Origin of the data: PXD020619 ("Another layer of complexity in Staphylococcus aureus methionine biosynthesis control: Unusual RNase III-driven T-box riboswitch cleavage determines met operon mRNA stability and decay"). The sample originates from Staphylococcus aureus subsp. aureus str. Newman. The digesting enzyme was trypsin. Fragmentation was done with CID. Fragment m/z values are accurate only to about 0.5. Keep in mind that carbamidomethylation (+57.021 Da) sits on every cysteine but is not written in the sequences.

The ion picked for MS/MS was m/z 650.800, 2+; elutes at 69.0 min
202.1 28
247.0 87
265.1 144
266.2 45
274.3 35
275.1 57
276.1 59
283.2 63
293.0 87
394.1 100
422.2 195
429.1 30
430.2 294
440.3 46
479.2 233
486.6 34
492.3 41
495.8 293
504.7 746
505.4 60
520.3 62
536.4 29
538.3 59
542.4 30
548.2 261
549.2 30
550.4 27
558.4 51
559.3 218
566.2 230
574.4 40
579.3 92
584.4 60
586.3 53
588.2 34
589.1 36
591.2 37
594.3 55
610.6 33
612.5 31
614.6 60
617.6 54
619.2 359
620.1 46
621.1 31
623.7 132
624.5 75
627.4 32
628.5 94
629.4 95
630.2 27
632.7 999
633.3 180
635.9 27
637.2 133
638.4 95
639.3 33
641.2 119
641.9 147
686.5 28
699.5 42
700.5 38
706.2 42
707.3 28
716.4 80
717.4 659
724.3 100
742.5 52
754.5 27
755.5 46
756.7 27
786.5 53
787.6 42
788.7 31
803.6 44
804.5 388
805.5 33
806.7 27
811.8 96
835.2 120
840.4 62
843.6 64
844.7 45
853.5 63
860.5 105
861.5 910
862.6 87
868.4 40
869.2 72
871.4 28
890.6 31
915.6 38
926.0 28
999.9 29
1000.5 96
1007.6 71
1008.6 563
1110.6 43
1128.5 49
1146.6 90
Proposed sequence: EYFGSASEFQK[Label:13C(6)15N(2)] (99%)
Monoisotopic mass: 1299.5863 Da | Species: Staphylococcus aureus | Observed mass: 1299.585 Da | Stretches of unproven order: E1-Y2, A6-S7
Explained peaks: 265.1 -> a2, 275.1 -> b2-H2O, 283.2 -> y2, 293.0 -> b2, 422.2 -> b3-H2O, 430.2 -> y3, 440.3 -> b3, 479.2 -> b4-H2O, 495.8 -> y9-H2O^2+, 504.7 -> y9^2+, 542.4 -> y4-NH3, 559.3 -> y4, 566.2 -> b5-H2O, 584.4 -> b5, 627.4 -> a6, 629.4 -> y5-NH3, 637.2 -> b6-H2O, 641.9 -> p-H2O^2+, 717.4 -> y6, 724.3 -> b7-H2O, 742.5 -> b7, 804.5 -> y7, 805.5 -> y7 M+1, 853.5 -> b8-H2O, 861.5 -> y8, 862.6 -> y8 M+1, 871.4 -> b8, 1000.5 -> b9-H2O, 1008.6 -> y9, 1128.5 -> b10-H2O, 1146.6 -> b10